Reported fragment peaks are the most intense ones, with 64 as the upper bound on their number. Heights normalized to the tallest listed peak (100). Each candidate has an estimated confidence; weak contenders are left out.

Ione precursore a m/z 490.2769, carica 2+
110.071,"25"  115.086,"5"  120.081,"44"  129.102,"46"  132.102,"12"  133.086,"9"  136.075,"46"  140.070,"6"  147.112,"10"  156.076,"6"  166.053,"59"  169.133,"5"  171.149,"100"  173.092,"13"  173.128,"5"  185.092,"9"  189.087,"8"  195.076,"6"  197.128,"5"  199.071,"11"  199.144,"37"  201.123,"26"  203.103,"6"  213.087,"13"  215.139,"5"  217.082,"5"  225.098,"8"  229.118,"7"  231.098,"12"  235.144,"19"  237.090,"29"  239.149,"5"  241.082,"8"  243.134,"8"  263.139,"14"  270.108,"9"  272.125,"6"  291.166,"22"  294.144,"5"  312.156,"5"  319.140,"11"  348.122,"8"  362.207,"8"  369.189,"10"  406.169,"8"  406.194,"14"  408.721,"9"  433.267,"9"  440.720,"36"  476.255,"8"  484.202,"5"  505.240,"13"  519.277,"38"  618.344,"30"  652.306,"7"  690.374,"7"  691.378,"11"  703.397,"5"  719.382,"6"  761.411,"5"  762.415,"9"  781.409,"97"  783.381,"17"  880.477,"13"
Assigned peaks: 129.102 -> y1-H2O, 136.075 -> Y immonium, 147.112 -> y1, 171.149 -> a2, 199.144 -> b2, 291.166 -> y3, 362.207 -> b3, 406.194 -> y4, 519.277 -> y5, 618.344 -> y6, 781.409 -> y7, 880.477 -> y8
Candidate: VVYVIDSGK
Reliability: near certain
Molecular formula: C45H74N10O14 | Calculated monoisotopic mass: 978.5386 Da | Mass error: +0.7 ppm | Matched intensity: 43% | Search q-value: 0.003 | Precursor neutral mass: 978.539 Da | Residues the ladder does not order: S7-G8

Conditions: The sample under study is from Homo sapiens. Recorded for this sample: strain: LP-1; material: cell line MHC class I immunopeptides; extract: sequential acetonitrile elution (mix). Protease digestion: not performed. Acquisition: HCD on Q Exactive.